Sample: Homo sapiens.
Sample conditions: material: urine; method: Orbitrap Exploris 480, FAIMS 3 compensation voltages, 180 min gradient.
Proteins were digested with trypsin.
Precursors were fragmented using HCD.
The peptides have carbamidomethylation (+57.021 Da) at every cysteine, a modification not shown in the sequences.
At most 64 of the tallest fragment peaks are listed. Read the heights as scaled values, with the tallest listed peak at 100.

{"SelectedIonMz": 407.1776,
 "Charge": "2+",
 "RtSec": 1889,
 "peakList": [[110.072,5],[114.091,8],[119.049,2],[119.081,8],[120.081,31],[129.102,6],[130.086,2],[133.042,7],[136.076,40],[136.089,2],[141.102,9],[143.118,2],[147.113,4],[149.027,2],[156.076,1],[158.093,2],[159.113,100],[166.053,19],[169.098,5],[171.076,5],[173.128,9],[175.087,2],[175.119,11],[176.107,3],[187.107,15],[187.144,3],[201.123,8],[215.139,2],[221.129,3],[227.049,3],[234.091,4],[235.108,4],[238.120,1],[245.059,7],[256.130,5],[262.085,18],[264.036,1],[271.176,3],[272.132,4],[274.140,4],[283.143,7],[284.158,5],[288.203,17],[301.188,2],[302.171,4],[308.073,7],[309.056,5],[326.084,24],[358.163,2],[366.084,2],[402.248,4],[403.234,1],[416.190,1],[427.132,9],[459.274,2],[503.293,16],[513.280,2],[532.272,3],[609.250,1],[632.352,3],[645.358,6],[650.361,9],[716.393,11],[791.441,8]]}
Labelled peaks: {"y1": 166.053, "y2": 326.084, "y3": 427.132, "b2": 187.107, "b3": 274.140, "y2-CH4SO": 262.085, "y2-H2O": 308.073, "b2-H2O": 169.098, "b3-H2O": 256.130, "a2": 159.113, "int SLT-H2O": 284.158, "int SLT": 302.171, "imm C(cam)": 133.042}
Proposed sequence: SVSLTCM[+15.9949], probability 0.98
Precursor error: -0.2 ppm
Share of listed intensity explained: 43%
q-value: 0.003
Observed mass: 812.341 Da
Specificity: one end was not made by the enzyme
Residues whose order the peaks leave open: S1-V2